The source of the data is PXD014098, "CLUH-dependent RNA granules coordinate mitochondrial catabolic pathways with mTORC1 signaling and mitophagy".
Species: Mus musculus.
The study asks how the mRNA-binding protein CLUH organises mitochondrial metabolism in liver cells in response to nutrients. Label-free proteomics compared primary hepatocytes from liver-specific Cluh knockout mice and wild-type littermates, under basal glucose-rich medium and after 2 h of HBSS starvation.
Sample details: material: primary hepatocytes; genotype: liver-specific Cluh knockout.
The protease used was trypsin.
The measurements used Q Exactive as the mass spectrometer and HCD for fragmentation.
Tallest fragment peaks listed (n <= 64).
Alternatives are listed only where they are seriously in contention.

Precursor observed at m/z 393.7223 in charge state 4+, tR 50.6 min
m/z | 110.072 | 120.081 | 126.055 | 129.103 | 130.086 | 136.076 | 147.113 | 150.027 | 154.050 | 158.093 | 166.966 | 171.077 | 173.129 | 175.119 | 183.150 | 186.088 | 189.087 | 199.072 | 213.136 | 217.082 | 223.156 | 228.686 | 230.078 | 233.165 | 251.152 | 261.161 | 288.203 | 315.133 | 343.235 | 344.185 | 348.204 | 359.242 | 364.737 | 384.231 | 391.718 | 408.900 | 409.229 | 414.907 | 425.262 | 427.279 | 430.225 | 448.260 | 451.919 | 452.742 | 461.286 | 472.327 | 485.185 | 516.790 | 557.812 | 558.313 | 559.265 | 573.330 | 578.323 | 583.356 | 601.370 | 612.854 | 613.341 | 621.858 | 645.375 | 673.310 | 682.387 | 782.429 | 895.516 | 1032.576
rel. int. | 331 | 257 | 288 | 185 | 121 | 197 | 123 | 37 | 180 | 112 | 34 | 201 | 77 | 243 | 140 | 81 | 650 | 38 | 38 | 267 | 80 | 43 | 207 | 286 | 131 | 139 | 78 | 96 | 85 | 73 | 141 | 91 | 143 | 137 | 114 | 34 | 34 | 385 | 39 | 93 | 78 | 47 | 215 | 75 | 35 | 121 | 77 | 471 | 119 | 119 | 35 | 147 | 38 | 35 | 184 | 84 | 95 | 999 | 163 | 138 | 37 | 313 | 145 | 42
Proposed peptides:
  ISEPLHIHQVRDK (99%)
Modified residues: none
Theoretical neutral mass: 1570.8580 Da
Share of listed intensity explained: 41%
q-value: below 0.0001
From protein: Acyl-coenzyme A thioesterase 9, mitochondrial (Acot9, Q9R0X4)
Residues: 30-42
Observed mass: 1570.860 Da
Order not fixed by the main ion series: I1-E3, Q9-D12
Explained peaks: 147.113 (y(1)), 645.375 (y(5)), 782.429 (y(6)), 391.718 (y(6)^2+), 895.516 (y(7)), 448.260 (y(7)^2+), 1032.576 (y(8)), 516.790 (y(8)^2+), 573.330 (y(9)^2+), 621.858 (y(10)^2+), 414.907 (y(10)^3+), 129.103 (y(1)-H2O), 130.086 (y(1)-NH3), 612.854 (y(10)-H2O^2+), 613.341 (y(10)-NH3^2+), 173.129 (a(2)), 348.204 (int PLH), 461.286 (int PLHI), 110.072 (immonium H)